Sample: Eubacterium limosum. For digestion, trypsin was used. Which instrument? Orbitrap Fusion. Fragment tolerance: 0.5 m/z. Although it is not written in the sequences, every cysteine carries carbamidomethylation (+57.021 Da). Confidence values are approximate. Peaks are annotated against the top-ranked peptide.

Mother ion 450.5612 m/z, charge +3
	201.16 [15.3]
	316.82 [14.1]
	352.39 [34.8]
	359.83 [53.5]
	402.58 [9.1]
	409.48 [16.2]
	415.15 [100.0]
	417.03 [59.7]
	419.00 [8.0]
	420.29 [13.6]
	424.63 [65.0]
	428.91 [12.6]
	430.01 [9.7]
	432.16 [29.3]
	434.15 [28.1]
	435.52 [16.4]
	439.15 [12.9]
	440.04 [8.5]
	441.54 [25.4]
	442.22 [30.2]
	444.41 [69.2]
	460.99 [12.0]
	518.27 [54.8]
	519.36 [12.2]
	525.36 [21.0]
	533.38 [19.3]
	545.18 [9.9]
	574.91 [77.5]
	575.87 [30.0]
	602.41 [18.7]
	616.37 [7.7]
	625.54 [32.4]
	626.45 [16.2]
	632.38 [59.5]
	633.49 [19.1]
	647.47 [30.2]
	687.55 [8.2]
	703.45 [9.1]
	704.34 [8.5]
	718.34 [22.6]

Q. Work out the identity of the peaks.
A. 518.27 (y5), 647.47 (y6 +E), 718.34 (y7 +A), 359.83 (y7²⁺), 409.48 (y8²⁺ +V), 533.38 (b5), 632.38 (b6 +V), 316.82 (b6²⁺), 703.45 (b7 +A), 352.39 (b7²⁺), 417.03 (b8²⁺ +E), 201.16 (y2-NH3), 602.41 (b12²⁺ or y12-H2O²⁺), 519.36 (y5 M+1), 633.49 (b6 M+1)

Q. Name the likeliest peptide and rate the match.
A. {"KFDAAVAEGDQAK": "near certain"}

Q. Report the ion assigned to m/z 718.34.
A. Identity of m/z 718.34: y7 - the last 7 residues (AEGDQAK), charge 1+.

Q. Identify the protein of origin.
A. Small ribosomal subunit protein bS20 (rpsT, A0AAC9QU21), residues 34 to 46.

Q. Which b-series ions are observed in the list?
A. b5, b6, b7 and b8.